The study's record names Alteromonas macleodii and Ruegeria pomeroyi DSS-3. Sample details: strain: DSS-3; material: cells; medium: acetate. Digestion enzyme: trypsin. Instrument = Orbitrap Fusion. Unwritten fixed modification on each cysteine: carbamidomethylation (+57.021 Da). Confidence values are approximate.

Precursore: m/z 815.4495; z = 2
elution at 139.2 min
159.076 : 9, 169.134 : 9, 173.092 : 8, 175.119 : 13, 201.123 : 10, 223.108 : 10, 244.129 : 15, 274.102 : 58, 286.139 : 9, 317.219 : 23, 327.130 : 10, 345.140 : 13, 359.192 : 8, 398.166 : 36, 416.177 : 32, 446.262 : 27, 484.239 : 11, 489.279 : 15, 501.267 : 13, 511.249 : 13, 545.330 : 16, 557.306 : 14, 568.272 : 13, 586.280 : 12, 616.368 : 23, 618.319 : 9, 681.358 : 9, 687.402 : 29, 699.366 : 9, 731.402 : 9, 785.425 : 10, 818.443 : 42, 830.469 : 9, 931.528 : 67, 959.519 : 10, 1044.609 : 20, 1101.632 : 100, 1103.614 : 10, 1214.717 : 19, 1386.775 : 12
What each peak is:
317.22  y3
446.26  y4
545.33  y5
616.37  y6
687.40  y7
818.44  y8
931.53  y9
1044.61  y10
1101.63  y11
1214.72  y12
1386.78  y14
244.13  b3
416.18  b5
586.28  b7
699.37  b8
398.17  b5-H2O
511.25  b6-H2O
568.27  b7-H2O
681.36  b8-H2O
159.08  internal-TG
173.09  internal-AT
274.10  internal-TGD
286.14  internal-GDI
345.14  internal-ATGD
Putative peptide: AATGDIGILMAAVEGLK
How sure: 0.99
Also possible: none found
PTMs: none
Chemical formula: C71H124N18O23S
Calculated mass: 1628.8807 Da
Mass error: +2.3 ppm
Explained intensity: 78%
Backbone bonds with an ion: 11 of 16
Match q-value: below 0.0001
Source protein: Histidine--tRNA ligase (SPO0668, Q5LVN2)
Residues: 139-155
Organism: Ruegeria pomeroyi
Observed mass: 1628.884 Da
Residues the ladder does not order: A1-T3, G4-D5, G15-K17